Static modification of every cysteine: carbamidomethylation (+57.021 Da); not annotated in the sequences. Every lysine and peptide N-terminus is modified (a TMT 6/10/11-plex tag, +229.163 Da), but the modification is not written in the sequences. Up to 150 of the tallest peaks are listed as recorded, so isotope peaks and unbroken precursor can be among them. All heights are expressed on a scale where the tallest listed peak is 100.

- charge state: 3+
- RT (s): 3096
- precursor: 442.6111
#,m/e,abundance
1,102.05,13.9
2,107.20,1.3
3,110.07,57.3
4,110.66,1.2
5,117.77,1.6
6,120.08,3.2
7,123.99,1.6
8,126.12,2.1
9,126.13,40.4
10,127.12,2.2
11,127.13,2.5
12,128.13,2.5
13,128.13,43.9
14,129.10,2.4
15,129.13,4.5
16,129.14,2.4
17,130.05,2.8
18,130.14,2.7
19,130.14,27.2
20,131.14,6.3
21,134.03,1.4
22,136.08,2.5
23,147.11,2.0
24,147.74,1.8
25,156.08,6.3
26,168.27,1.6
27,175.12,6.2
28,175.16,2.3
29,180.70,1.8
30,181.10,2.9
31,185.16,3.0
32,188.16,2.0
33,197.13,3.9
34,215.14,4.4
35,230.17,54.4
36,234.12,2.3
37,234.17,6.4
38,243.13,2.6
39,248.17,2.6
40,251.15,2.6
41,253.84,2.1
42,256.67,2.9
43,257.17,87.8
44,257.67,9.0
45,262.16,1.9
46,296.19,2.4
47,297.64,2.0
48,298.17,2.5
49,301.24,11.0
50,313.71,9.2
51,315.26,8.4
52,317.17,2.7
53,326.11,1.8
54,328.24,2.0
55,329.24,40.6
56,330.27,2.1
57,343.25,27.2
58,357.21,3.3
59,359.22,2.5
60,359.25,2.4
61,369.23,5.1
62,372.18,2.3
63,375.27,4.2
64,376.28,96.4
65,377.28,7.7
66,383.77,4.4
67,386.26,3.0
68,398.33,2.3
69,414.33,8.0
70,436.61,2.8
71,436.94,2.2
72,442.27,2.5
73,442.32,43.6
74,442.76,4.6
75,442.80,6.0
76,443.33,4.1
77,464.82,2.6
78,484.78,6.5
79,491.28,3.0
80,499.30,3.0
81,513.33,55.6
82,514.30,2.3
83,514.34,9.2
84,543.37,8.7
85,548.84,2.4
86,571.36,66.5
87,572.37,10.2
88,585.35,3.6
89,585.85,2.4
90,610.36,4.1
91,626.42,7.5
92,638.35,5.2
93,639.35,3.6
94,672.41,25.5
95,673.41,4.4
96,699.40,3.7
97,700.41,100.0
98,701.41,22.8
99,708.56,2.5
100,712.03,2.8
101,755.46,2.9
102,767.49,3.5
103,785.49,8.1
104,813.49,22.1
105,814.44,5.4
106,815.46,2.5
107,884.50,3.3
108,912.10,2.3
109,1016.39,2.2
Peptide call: VLEELHK - firm
Mods: only the fixed ones
Explained intensity: 78%
Bonds covered: 6 of 6
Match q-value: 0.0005
From protein: Tropomyosin 1 (TPM1, A0ABI7YWB5)
Species: Felis catus
Residues whose order the peaks leave open: none
Peaks accounted for: b4 (700.41) | y1 (376.28) | y2 2+ (257.17) | b3 (571.36) | H immonium (110.07) | y2 (513.33) | intact tag (230.17) | reporter ion (128.13) | b1 (329.24) | reporter ion (126.13) | reporter ion (130.14) | a4 (672.41) | b4 M+1 (701.41) | b5 (813.49) | E immonium (102.05) | a1 (301.24) | b3 M+1 (572.37) | y2 M+1 (514.34) | y3 2+ (313.71) | y2 2+ M+1 (257.67) | a3 (543.37) | a5 (785.49) | a2 (414.33) | y1 M+1 (377.28) | y3 (626.42) | reporter ion (131.14) | y4-H2O 2+ (369.23) | reporter ion (129.13) | int(LE-CO) (215.14) | a4 M+1 (673.41) | y5 (884.50) | y6 2+ (499.30) | y4 (755.46) | p-H2O 3+ (436.61) | reporter ion (130.14) | int(LE) (243.13) | int(LH) (251.15) | reporter ion (127.13) | reporter ion (128.13) | y1-NH3 (359.25) | reporter ion (129.14) | int(LEE) (372.18) | p-H2O 3+ M+1 (436.94) | reporter ion (127.12) | reporter ion (126.12)

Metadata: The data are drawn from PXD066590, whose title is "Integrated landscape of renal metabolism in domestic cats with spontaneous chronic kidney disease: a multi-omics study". Organism(s): Felis catus. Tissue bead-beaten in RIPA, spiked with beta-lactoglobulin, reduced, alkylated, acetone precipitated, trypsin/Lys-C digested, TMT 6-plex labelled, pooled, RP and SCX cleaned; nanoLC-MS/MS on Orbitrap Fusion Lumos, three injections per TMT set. Experimental condition: material: kidney medulla. The peptides result from digestion with trypsin. The spectra were recorded on Orbitrap Fusion Lumos.